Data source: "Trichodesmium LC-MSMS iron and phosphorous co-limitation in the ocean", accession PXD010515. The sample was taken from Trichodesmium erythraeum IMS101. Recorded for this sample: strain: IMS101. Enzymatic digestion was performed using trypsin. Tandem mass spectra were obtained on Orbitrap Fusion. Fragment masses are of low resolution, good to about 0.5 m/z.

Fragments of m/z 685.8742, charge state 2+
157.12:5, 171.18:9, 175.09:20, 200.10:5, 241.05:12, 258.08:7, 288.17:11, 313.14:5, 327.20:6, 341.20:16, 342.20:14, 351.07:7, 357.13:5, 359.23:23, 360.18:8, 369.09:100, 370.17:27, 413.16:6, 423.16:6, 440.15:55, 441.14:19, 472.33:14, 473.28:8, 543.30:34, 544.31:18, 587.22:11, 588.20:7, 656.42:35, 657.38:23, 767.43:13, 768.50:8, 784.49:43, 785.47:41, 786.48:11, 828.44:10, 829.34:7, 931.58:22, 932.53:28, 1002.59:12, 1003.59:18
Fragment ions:
175.09	y1 +R
288.17	y2 +I
359.23	y3 +A
472.33	y4 +L
543.30	y5 +A
656.42	y6 +L
784.49	y7 +Q
931.58	y8 +F
1002.59	y9 +A
241.05	b2 +(pyro)-QE
369.09	b3 +Q
440.15	b4 +A
587.22	b5 +F
828.44	b7 +QL
157.12	y1-H2O
767.43	y7-NH3
351.07	b3-H2O
423.16	b4-NH3
341.20	y3-H2O or a3
360.18	y3 M+1
370.17	b3 M+1
441.14	b4 M+1
768.50	y7-NH3 M+1
829.34	b7 M+1
Candidate peptides:
1. (pyro)-QEQAFQLALAIR (prob. 99%)
Precursor mass error: -1.1 ppm | Explained intensity: 71% | Bonds covered: 10 of 11 | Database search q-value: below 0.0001 | Species: Trichodesmium erythraeum | Measured neutral mass: 1369.734 Da | Stretches of unproven order: Q1-E2